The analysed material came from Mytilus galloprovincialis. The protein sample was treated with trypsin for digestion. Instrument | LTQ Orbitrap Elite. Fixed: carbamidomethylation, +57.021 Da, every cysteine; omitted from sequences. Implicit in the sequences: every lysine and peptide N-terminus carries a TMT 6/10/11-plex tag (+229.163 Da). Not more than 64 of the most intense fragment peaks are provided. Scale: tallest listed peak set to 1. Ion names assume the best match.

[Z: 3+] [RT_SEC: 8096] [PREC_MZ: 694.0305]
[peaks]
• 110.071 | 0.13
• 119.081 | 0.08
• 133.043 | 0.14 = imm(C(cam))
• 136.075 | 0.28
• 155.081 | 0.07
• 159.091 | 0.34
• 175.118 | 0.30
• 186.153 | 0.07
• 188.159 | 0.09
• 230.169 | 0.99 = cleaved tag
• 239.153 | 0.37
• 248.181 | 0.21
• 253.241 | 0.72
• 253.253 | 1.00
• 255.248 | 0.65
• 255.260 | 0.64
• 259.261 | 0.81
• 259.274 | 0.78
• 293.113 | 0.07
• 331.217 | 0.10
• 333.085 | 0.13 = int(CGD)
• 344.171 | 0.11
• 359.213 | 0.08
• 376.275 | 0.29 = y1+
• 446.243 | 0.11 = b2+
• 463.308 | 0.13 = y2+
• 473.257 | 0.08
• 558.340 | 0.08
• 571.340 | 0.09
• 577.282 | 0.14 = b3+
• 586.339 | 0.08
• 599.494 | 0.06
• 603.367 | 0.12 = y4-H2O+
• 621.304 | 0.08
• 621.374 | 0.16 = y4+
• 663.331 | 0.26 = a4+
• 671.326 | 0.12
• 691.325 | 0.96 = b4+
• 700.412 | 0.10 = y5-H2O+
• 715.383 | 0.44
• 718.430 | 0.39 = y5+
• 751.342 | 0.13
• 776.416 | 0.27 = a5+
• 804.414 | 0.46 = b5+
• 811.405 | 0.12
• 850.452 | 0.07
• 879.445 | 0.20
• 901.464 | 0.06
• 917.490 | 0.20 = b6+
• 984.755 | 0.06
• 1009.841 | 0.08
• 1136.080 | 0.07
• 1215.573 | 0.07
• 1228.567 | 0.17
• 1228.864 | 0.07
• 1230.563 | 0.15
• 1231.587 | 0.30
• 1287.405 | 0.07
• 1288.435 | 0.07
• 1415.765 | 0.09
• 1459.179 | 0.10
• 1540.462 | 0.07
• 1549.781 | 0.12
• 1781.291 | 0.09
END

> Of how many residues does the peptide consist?
15 residues.

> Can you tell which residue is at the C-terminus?
K = lysine.

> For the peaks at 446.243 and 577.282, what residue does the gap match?
Observed 131.039, residue mass 131.040, matched to methionine (M).

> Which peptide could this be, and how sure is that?
SEMNILLCGDPGTSK (0.99)

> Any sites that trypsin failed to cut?
No site was missed.

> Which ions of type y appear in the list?
y1, y2, y4 and y5.